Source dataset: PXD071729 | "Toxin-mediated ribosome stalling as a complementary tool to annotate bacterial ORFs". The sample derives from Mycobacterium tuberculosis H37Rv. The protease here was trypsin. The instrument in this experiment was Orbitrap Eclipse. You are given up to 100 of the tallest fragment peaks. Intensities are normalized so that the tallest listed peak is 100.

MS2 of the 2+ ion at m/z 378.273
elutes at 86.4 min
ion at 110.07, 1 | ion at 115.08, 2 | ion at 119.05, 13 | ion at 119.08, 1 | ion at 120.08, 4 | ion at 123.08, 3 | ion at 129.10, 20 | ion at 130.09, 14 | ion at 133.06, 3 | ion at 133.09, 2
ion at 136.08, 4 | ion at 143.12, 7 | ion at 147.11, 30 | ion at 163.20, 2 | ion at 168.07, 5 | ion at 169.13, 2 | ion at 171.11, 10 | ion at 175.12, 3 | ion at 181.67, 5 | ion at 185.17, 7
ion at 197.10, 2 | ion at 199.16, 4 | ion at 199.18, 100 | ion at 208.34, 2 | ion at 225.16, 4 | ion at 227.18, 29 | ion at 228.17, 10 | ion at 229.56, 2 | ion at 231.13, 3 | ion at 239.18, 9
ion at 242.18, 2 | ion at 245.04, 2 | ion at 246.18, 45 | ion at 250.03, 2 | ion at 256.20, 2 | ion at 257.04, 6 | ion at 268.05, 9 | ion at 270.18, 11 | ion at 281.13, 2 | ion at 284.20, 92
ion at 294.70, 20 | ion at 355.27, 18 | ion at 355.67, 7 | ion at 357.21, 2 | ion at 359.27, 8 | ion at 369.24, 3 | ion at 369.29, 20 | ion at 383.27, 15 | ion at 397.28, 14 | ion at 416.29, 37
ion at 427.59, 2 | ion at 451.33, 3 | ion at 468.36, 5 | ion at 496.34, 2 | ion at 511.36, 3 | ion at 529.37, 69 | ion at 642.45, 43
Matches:
  ILLGLVK | 0.99
PTMs: none | Intensity explained: 76% | Bonds covered: 6 of 6 | Source protein: Multidrug efflux system ATP-binding protein Rv1218c (Rv1218c, O86311) | Protein positions: 54-60 | Neutral mass: 754.531 Da | Order taken from the database: none
Ion assignments: 129.10 [y1-H2O+] | 130.09 [y1-NH3+] | 143.12 [internal LG-CO] | 147.11 [y1+] | 171.11 [internal LG] | 199.18 [a2+] | 227.18 [b2+] | 228.17 [y2-H2O+] | 246.18 [y2+] | 270.18 [internal GLV] | 284.20 [internal LLG] | 359.27 [y3+] | 369.29 [a4+] | 383.27 [internal LGLV] | 397.28 [b4+] | 416.29 [y4+] | 529.37 [y5+] | 642.45 [y6+]